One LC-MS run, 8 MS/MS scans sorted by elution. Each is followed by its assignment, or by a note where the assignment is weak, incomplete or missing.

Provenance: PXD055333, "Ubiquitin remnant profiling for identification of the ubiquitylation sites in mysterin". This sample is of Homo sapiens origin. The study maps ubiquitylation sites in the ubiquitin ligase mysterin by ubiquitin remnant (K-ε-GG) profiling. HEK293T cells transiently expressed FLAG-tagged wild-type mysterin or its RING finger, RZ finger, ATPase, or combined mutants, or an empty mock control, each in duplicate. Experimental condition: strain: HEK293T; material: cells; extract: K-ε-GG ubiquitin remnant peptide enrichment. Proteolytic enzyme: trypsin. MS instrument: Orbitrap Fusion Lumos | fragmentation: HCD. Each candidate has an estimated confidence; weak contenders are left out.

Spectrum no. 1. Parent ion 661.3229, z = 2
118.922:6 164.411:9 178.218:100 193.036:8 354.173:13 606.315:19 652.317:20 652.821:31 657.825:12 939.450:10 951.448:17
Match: QK[GG]DTEPTNFK
Assignment confidence: low, 60%
Competing matches: something else (low, 40%)
Peaks accounted for:
- y5, 606.315
- y8, 951.448
- b2-NH3, 354.173
- p-H2O²⁺, 652.317
- p-NH3²⁺, 652.821

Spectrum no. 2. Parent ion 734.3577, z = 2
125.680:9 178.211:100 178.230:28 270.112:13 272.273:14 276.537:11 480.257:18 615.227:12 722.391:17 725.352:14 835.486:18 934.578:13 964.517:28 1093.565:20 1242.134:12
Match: EASSEELK[GG]AAYR
Assignment confidence: high, 90%
Competing matches: none
Calculated mass: 1466.7001 Da
Error: +0.5 ppm
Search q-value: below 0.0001
Peaks accounted for:
- y4, 480.257
- y5, 722.391
- y6, 835.486
- y7, 964.517
- y8, 1093.565
- b3-H2O, 270.112
- b6-H2O, 615.227
- p-H2O²⁺, 725.352

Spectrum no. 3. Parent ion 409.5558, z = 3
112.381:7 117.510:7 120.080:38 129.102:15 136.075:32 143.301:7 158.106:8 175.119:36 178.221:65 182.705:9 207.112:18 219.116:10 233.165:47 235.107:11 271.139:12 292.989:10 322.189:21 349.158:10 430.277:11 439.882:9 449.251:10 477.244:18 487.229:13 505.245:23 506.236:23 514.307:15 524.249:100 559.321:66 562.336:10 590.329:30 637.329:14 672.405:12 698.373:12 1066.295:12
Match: IK[GG]AYIDSFR
Assignment confidence: high, 95%
Competing matches: none
Calculated mass: 1225.6455 Da
Error: +0.0 ppm
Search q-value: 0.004
Peaks accounted for:
- y1, 175.119
- y2, 322.189
- y4, 524.249
- y5, 637.329
- b4, 590.329
- y4-H2O, 506.236
- a4, 562.336
- int(K[GG]AY), 477.244
- immonium F, 120.080
- immonium Y, 136.075

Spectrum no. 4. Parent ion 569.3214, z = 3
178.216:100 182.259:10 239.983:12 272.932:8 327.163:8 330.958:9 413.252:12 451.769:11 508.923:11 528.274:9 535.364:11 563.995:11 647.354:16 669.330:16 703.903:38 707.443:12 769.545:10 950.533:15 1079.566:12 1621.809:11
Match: GK[GG]LTLEDQATFIKK
Assignment confidence: high, 90%
Competing matches: none
Calculated mass: 1704.9410 Da
Error: +0.8 ppm
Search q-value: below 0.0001
Peaks accounted for:
- y4, 535.364
- y6, 707.443
- y8, 950.533
- y9, 1079.566
- y11²⁺, 647.354
- y12²⁺, 703.903
- b3, 413.252

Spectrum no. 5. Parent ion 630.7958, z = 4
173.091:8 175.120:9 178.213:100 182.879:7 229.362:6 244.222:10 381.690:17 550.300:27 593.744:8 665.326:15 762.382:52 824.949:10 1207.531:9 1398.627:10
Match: AEFVWHK[GG]LSADNMDPDFVER
Assignment confidence: low, 60%
Competing matches: something else (low, 40%)
Peaks accounted for:
- y1, 175.120
- y4, 550.300
- y5, 665.326
- y6, 762.382
- y6²⁺, 381.690
- a2, 173.091

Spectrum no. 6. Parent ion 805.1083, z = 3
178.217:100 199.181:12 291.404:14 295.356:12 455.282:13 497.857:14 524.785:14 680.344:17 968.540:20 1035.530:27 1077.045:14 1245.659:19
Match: IIAK[GG]GEELLSPLNLEQAAYAR
Assignment confidence: low, 60%
Competing matches: something else (low, 40%)
Peaks accounted for:
- y9, 1035.530
- y11, 1245.659
- b8, 968.540
- a2, 199.181

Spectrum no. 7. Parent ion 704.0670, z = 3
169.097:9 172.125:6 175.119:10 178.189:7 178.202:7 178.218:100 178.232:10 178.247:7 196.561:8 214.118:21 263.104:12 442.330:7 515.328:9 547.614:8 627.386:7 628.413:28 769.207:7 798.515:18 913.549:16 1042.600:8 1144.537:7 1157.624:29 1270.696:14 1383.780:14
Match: AAALGTK[GG]IIDEDGLLNLIR
Assignment confidence: very high, 99%
Competing matches: none
Calculated mass: 2109.1794 Da
Error: -0.1 ppm
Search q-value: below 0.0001
Peaks accounted for:
- y1, 175.119
- y4, 515.328
- y5, 628.413
- y7, 798.515
- y8, 913.549
- y11, 1270.696
- y12, 1383.780
- b3, 214.118

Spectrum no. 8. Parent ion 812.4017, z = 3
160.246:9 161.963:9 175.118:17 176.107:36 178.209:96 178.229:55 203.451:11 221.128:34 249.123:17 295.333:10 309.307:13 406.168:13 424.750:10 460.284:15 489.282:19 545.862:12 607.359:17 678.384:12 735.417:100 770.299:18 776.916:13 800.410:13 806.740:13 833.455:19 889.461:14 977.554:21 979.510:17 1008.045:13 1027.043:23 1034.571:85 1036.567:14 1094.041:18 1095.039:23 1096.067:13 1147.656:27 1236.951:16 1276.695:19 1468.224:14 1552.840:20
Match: FTDDYQLFEELGK[GG]GAFSVVR
Assignment confidence: very high, 99%
Competing matches: none
Calculated mass: 2434.1805 Da
Error: +1.1 ppm
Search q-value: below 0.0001
Peaks accounted for:
- y1, 175.118
- y4, 460.284
- y5, 607.359
- y6, 678.384
- y7, 735.417
- y8, 977.554
- y8²⁺, 489.282
- y9, 1034.571
- y10, 1147.656
- y11, 1276.695
- y13, 1552.840
- y13²⁺, 776.916
- y14²⁺, 833.455
- y18²⁺, 1094.041
- b2, 249.123
- b6, 770.299
- a2, 221.128
- p-NH3³⁺, 806.740